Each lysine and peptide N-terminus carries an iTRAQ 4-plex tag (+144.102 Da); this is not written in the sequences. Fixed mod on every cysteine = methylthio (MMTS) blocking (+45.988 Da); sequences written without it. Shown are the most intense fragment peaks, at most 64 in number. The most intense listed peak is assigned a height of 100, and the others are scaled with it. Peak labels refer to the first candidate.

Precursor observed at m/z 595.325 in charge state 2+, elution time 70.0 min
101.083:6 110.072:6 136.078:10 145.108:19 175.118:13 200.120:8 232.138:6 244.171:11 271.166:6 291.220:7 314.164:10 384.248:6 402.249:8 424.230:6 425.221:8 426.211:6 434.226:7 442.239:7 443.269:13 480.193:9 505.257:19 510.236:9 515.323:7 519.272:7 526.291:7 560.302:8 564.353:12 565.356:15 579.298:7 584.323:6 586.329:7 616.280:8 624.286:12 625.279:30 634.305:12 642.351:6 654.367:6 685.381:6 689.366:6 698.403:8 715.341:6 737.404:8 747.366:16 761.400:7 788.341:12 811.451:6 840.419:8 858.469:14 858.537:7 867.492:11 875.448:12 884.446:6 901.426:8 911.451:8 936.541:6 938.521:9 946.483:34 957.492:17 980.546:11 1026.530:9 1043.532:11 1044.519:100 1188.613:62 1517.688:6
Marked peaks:
175.118 y1
232.138 y2
434.226 y4
505.257 y5
634.305 y6
875.448 y8
946.483 y9
443.269 b3
616.280 y6-H2O
586.329 parent-H2O++
Leading candidate: VAQLEAMAGR
Confidence in the match: 0.99
Other contenders: nothing close
Modifications: only the fixed ones; Molecular formula: C47[13C]3H88N15[15N]O15S; Calculated monoisotopic mass: 1188.6407 Da; Explained intensity: 17%; Backbone bonds with an ion: 8 of 9; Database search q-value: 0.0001; Precursor neutral mass: 1188.635 Da

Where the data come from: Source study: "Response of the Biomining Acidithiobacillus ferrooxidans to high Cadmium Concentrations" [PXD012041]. The origin of the sample is Acidithiobacillus ferrooxidans ATCC 53993. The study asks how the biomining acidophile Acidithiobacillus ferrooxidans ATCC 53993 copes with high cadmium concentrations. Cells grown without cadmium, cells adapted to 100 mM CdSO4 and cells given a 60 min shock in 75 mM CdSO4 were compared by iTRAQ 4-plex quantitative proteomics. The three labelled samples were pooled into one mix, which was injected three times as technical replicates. Sample conditions: strain: ATCC 53993; material: cells; itraq mix: control (114), adapted to 100 mM CdSO4 (115), 60 min shock in 75 mM CdSO4 (116). Enzyme: trypsin. Measured on TripleTOF 5600.